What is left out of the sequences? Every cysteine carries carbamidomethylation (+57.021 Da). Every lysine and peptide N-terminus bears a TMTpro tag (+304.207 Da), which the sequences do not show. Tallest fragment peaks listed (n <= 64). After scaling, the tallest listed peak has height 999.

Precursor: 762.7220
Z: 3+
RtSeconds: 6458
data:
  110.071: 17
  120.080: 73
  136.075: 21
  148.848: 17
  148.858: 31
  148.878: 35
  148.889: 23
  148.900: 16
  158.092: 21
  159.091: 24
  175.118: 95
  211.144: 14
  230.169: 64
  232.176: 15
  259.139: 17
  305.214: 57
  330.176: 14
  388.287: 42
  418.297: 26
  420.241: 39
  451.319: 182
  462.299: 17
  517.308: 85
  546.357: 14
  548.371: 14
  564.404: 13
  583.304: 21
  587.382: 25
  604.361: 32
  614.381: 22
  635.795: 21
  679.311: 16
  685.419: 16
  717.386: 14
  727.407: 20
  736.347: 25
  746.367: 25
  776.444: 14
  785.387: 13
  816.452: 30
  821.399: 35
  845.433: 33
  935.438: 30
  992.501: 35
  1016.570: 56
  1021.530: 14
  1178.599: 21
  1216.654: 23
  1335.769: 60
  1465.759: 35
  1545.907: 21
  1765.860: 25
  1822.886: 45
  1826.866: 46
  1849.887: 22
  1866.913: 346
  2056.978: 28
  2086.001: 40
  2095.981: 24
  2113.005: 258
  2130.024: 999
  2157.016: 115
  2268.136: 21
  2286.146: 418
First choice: DTNGENIAESLVAEGLATR and a sodium ion in place of a proton (+21.982 Da), position not fixed by the fragments
How sure: 90%
Protein match: Staphylococcal nuclease domain-containing protein 1 (Snd1, Q78PY7)
Residues: 117-135
Protein's organism: Mus musculus
Peak annotations:
parent	2286.146
y18	1866.913
y1	175.118
y5	517.308
whole tag	305.214
y10	1016.570
b15	1826.866
b1	420.241
b5	821.399
y14	1465.759
y8	816.452
b6	935.438
y17	1765.860
y18-NH3	1849.887
y1-NH3	158.092
y2-NH3	259.139
y3-NH3	330.176
y7	717.386

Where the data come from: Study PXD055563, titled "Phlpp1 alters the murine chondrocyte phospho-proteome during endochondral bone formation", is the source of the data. The sample material stems from Mus musculus. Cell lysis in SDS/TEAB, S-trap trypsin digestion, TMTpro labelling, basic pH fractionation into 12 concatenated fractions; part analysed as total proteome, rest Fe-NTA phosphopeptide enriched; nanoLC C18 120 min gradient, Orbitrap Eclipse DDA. Sample details: material: chondrocytes; extract: total protein (unenriched); fraction: 04. Proteins were proteolysed with trypsin.